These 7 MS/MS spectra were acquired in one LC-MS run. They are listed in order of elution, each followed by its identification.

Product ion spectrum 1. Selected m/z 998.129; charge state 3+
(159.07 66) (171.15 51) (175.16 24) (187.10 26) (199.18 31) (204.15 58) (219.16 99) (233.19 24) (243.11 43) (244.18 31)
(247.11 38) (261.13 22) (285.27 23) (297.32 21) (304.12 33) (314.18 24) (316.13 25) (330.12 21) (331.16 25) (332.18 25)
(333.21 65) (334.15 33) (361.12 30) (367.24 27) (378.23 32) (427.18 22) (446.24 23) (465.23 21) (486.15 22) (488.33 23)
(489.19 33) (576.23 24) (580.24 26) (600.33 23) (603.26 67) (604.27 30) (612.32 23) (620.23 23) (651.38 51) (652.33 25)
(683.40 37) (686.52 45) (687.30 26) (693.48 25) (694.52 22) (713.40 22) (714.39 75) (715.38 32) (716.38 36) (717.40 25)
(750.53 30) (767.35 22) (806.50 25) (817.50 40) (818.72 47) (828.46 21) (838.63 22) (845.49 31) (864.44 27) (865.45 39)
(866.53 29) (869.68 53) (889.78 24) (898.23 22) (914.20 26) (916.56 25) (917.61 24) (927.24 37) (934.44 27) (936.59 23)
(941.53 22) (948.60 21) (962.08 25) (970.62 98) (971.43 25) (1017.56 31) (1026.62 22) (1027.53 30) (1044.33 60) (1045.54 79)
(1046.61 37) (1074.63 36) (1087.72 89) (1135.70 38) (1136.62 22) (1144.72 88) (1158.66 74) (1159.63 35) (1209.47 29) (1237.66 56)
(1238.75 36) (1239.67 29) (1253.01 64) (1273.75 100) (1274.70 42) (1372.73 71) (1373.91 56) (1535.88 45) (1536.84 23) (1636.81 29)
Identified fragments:
immonium W	159.07
a2	219.16
b2	247.11
b3	304.12
y2-NH3	316.13
y2	333.21
b4	361.12
y3	446.24
b5	489.19
b6	576.23
y14+++ or y9++	580.24
y20+++	806.50
y6-NH3	828.46
y6	845.49
y14++	869.68
y15++	927.24
y7-NH3	941.53
y16++	970.62
y17++	1044.33
y8	1045.54
y8 isotope	1046.61
b20++	1074.63
y18++	1087.72
y19++	1144.72
y9	1158.66
y9 isotope	1159.63
y20++	1209.47
y21++	1253.01
y10	1273.75
y10 isotope	1274.70
y11	1372.73
y12	1535.88
y12 isotope	1536.84
y13	1636.81
First choice: DMGGQSENSFSDTTYVDISIRENIWK (0.99)
Modifications: none
Matched intensity: 45%

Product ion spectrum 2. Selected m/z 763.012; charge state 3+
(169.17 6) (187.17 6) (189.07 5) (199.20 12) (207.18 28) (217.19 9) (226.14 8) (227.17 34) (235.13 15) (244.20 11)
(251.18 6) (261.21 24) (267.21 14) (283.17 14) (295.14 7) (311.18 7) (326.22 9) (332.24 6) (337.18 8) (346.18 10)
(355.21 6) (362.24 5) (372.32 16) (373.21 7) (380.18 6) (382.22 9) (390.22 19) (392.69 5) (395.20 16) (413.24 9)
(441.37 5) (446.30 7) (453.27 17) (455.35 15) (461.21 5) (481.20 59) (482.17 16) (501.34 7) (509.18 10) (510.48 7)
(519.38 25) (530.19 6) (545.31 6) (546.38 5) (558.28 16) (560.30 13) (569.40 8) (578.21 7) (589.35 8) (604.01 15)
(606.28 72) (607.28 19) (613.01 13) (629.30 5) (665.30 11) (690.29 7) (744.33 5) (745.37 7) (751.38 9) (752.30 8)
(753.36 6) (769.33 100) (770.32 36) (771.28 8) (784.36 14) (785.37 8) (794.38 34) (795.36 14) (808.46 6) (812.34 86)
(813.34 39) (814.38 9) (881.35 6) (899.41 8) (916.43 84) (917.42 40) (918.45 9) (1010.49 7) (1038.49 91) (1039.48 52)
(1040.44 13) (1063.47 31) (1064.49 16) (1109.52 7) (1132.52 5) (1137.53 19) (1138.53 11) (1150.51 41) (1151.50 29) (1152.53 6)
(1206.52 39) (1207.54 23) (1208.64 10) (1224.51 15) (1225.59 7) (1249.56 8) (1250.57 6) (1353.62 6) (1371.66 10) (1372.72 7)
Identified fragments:
y2-NH3	244.20
y2	261.21
b3-H2O	326.22
y3	390.22
a4	453.27
b8++	455.35
b4	481.20
b4 isotope	482.17
y4-H2O	501.34
y4	519.38
b5-H2O or b10-H2O++	560.30
b10++	569.40
b5	578.21
y5-NH3	589.35
b11-H2O++	604.01
y5	606.28
y5 isotope	607.28
b11++	613.01
b6	665.30
y6	769.33
y6 isotope	770.32
a7	784.36
b7-H2O	794.38
b7-H2O isotope	795.36
b7	812.34
b7 isotope	813.34
y7-NH3	899.41
y7	916.43
y7 isotope	917.42
b9	1038.49
b9 isotope	1039.48
y8	1063.47
y8 isotope	1064.49
y9-H2O	1132.52
b10	1137.53
b10 isotope	1138.53
y9	1150.51
y9 isotope	1151.50
b11-H2O	1206.52
b11-H2O isotope	1207.54
b11	1224.51
b11 isotope	1225.59
y10	1249.56
y10 isotope	1250.57
b12-H2O	1353.62
b12	1371.66
b12 isotope	1372.72
First choice: DDLHPSFPEVSFFYSEENK (0.99)
Modifications: none
Matched intensity: 72%

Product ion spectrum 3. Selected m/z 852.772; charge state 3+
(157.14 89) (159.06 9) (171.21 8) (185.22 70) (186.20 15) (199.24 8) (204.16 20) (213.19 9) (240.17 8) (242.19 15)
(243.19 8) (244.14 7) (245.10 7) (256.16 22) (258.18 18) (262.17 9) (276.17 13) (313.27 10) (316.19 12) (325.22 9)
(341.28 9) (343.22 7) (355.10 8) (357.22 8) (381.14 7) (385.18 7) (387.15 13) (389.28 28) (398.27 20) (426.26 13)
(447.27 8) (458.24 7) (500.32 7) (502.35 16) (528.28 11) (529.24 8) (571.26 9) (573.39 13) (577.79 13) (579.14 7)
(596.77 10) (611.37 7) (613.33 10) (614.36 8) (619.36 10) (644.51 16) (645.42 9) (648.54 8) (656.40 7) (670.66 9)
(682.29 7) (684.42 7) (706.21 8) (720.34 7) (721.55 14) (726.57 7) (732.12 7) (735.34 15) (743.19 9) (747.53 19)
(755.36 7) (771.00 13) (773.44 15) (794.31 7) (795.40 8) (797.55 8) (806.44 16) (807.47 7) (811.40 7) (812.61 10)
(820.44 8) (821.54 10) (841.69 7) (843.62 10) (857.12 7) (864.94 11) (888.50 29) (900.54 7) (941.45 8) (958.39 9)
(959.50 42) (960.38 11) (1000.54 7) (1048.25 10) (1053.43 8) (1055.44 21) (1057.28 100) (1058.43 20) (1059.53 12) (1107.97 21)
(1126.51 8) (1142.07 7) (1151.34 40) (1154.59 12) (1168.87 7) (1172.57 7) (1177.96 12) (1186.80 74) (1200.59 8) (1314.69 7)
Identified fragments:
a2	157.14
b2	185.22
b3	256.16
y2-H2O	258.18
y2	276.17
b4-H2O	325.22
b4	343.22
y3	389.28
b5-H2O	426.26
y4	502.35
y5	573.39
b11++	619.36
y6	644.51
y6 isotope	645.42
y7-H2O	755.36
y7	773.44
y14-H2O++	806.44
y8	888.50
y9	959.50
y9 isotope	960.38
y18++	1057.28
y20-H2O++	1142.07
y20++	1151.34
y11-H2O	1154.59
y11	1172.57
y21++	1186.80
First choice: AIASTPTERYFFNVADEAALLEK (0.99)
Modifications: none
Matched intensity: 49%

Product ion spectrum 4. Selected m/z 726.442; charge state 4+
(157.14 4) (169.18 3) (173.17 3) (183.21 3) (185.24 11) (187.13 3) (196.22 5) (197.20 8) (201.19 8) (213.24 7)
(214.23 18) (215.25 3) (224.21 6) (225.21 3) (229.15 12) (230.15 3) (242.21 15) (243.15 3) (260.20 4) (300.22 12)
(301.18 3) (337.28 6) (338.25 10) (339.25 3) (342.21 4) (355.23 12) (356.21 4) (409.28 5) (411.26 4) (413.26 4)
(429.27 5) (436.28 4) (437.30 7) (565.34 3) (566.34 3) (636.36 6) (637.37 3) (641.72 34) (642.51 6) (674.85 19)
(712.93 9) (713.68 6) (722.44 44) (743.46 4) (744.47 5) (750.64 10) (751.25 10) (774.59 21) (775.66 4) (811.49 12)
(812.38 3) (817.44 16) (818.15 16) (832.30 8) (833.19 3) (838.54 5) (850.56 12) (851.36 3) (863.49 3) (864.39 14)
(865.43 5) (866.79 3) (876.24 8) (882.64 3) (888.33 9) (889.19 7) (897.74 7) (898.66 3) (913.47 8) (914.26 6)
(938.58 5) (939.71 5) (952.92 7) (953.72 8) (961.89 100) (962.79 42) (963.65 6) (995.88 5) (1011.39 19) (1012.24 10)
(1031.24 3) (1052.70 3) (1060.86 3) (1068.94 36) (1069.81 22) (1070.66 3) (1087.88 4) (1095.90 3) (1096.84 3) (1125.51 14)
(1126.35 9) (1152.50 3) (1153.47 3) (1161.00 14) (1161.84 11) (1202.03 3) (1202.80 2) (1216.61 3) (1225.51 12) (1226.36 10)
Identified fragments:
a2	214.23
b2-H2O	224.21
b2	242.21
y2	260.20
b3-H2O	337.28
b3-NH3	338.25
b3	355.23
b3 isotope	356.21
b4-H2O	436.28
b4-NH3	437.30
b5-H2O	565.34
b5-NH3	566.34
b6-H2O	636.36
y18+++	641.72
y20+++	712.93
y21+++ or b7-NH3	750.64
y23+++	817.44
y24+++	850.56
b8-H2O	864.39
b8	882.64
y8 or y17++	913.47
y18++	961.89
y19++	1011.39
y20++	1068.94
y21++	1125.51
y22++	1161.00
y23++	1225.51
First choice: QLLVEAIDVPVGTATLGRRLVNITIIK (0.99)
Modifications: none
Matched intensity: 44%

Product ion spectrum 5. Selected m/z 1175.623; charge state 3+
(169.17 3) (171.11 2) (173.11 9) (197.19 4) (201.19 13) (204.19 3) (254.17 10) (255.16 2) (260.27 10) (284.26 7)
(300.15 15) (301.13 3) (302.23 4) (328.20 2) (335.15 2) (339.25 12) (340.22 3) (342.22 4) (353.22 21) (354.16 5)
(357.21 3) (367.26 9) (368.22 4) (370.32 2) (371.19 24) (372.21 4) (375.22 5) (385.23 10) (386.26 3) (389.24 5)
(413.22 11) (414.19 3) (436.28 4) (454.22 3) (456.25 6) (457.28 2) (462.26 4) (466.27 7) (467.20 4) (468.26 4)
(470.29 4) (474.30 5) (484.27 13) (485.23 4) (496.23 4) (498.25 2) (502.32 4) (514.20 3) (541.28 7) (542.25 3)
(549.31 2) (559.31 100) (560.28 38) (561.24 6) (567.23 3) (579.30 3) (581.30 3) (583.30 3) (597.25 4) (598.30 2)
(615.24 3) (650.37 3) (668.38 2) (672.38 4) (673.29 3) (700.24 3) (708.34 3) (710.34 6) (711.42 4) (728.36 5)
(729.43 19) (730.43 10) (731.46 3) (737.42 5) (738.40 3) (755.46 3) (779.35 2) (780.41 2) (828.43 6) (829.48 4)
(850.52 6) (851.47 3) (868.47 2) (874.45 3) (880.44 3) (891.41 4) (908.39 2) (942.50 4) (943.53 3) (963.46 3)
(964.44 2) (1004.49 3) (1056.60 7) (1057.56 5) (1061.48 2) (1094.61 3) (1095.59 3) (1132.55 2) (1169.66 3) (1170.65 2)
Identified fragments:
a2	173.11
b2	201.19
y2	260.27
b6++	300.15
b3	302.23
y3-H2O	357.21
b4-H2O	371.19
b4-H2O isotope	372.21
y3	375.22
b4	389.24
y4	462.26
b5-H2O	484.27
b5-H2O isotope	485.23
b5	502.32
y5-H2O	541.28
y5-H2O isotope	542.25
y5	559.31
y5 isotope	560.28
b6-H2O	581.30
y6	672.38
y7	729.43
y7 isotope	730.43
b8-H2O	737.42
b8-H2O isotope	738.40
b8	755.46
y8	828.43
y8 isotope	829.48
b9-H2O	850.52
b9-H2O isotope	851.47
b9	868.47
y9	942.50
y9 isotope	943.53
y10	1056.60
b11	1094.61
First choice: SLTSIPVGIPEDATTLYLQNNQINNVGIPSDLK (0.99)
Modifications: none
Matched intensity: 56%

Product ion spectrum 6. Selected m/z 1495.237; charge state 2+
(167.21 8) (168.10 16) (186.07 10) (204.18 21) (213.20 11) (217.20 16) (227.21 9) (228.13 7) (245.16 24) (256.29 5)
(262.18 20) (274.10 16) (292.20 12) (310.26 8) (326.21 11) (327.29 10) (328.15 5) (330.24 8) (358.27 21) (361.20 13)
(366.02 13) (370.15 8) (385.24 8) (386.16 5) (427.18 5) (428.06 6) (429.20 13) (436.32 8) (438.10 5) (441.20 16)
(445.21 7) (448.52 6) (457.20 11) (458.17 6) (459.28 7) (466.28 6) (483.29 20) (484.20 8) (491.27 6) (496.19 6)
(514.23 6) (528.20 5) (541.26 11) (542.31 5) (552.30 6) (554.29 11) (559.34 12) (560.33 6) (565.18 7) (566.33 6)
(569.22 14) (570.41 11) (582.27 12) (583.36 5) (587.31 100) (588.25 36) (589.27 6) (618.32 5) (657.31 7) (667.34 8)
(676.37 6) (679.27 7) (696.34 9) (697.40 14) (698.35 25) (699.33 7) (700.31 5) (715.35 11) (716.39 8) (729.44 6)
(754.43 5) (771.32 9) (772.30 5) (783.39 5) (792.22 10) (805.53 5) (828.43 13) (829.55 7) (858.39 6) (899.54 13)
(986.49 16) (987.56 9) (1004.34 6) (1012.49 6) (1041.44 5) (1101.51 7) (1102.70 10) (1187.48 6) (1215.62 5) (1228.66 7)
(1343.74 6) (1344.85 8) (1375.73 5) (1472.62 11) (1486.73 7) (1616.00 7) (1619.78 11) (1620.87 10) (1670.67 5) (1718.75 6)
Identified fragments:
b2-H2O	213.20
y2-NH3	245.16
y2	262.18
b3-H2O	310.26
b3	328.15
y3	361.20
b4-H2O	457.20
y5-H2O	569.22
y5	587.31
b6-H2O	657.31
y6-H2O	697.40
y6-NH3	698.35
y6-NH3 isotope	699.33
y6	715.35
b7-H2O	771.32
y7	828.43
y7 isotope	829.55
a8	858.39
y8	899.54
y9	986.49
y9 isotope	987.56
y11	1228.66
y12	1343.74
y13	1472.62
y14	1619.78
y14 isotope	1620.87
y15	1718.75
First choice: ETPFLSNPGTNLVFEDEISALQPEVDK (0.99)
Modifications: none
Matched intensity: 38%

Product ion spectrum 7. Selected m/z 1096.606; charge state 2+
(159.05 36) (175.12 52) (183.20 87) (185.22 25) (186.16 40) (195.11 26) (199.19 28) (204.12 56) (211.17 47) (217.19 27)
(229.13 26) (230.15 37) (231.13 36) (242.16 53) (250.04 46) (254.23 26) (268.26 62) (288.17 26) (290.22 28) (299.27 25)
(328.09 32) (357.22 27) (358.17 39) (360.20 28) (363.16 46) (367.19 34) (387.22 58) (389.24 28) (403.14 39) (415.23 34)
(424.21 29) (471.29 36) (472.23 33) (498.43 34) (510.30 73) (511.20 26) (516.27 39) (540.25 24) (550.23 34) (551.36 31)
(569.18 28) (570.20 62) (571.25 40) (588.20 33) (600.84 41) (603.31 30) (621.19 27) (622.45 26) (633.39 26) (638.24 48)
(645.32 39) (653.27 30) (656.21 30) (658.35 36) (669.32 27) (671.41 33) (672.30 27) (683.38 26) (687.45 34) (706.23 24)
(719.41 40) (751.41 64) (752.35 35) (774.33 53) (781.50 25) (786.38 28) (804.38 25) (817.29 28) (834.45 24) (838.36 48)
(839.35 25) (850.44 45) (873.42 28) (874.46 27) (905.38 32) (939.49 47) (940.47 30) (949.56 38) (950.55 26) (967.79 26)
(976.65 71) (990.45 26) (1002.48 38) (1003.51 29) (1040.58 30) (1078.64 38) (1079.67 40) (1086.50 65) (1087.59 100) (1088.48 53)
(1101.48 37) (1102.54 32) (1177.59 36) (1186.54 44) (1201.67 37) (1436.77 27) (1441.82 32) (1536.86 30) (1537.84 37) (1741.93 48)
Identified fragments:
b2	242.16
y2	250.04
y3	363.16
a4	424.21
y4	510.30
y4 isotope	511.20
y9++	540.25
y5-NH3	621.19
b11++	622.45
y5	638.24
y6	751.41
y6 isotope	752.35
y7	850.44
y8	949.56
y8 isotope	950.55
y9	1078.64
precursor-H2O++	1087.59
y10	1177.59
b13	1441.82
b14-H2O or y13	1536.86
First choice: IKPLGFTEEVEVVLQFICK (0.99)
Modifications: none
Matched intensity: 23%

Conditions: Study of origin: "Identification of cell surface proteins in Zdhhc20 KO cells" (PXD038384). The sample was taken from Mus musculus. Sample conditions: material: pancreatic cancer cells; genotype: wild type (parental); extract: cell surface biotinylation enrichment. The peptides result from digestion with trypsin. The measurements used Orbitrap Fusion Lumos as the mass spectrometer and HCD for fragmentation. The fragment scans are low resolution (about ±0.5 m/z).